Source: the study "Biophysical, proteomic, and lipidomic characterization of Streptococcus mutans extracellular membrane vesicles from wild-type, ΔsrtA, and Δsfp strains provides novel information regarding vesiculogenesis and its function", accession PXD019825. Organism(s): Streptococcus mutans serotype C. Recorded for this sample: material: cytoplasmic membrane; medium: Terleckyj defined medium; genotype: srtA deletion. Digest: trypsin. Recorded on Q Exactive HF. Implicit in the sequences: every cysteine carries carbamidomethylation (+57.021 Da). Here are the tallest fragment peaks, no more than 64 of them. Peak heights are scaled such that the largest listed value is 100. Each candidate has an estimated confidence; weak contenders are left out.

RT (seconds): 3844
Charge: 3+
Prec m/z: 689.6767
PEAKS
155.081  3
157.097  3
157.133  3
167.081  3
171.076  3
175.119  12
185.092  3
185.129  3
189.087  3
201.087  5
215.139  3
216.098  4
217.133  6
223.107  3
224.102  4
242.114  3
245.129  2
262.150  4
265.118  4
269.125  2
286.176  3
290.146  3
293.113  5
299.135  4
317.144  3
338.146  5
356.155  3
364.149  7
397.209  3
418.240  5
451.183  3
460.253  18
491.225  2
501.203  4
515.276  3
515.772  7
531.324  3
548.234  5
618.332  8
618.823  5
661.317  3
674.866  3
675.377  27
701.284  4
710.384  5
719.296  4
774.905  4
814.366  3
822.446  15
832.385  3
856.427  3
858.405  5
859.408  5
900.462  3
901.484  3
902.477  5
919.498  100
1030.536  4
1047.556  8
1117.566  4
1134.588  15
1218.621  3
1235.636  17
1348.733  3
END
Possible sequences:
1. GGGPSYEAITSQPFGSIKDR (99%)
Modified residues: none
Mass error: +0.7 ppm
Backbone bonds with an ion: 15 of 19
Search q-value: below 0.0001
From protein: Phosphoenolpyruvate carboxylase (ppc, Q8DV10)
Residues: 612-631
Residues the ladder does not order: G1-P4, G15-S16
Ion assignments:
* 155.081 = int GP
* 157.097 = int PS-CO
* 157.133 = int AI-CO
* 167.081 = int PS-H2O
* 171.076 = int TS-H2O
* 175.119 = y1+
* 185.092 = int PS
* 185.129 = int AI
* 189.087 = int TS
* 201.087 = int EA
* 215.139 = int IT
* 216.098 = int SQ
* 217.133 = int PF-CO
* 224.102 = int GPS-H2O
* 242.114 = int GPS
* 245.129 = int PF
* 265.118 = int YE-CO
* 269.125 = b4+
* 286.176 = int AIT
* 290.146 = y2+
* 293.113 = int YE
* 299.135 = int GGPS
* 317.144 = int TSQ
* 338.146 = b5-H2O+
* 356.155 = b5+
* 364.149 = int YEA
* 418.240 = y3+
* 451.183 = int SYEA
* 460.253 = y8++
* 501.203 = b6-H2O+
* 515.276 = y9-H2O++
* 515.772 = y9-NH3++
* 531.324 = y4+
* 548.234 = int PSYEA
* 661.317 = int PSYEAI
* 674.866 = y12++
* 675.377 = y6+
* 701.284 = b8-H2O+
* 710.384 = y13++
* 719.296 = b8+
* 774.905 = y14++
* 814.366 = b9-H2O+
* 822.446 = y7+
* 832.385 = b9+
* 856.427 = y15++
* 901.484 = y8-H2O+
* 902.477 = y8-NH3+
* 919.498 = y8+
* 1030.536 = y9-NH3+
* 1047.556 = y9+
* 1117.566 = y10-NH3+
* 1134.588 = y10+
* 1218.621 = y11-NH3+
* 1235.636 = y11+
* 1348.733 = y12+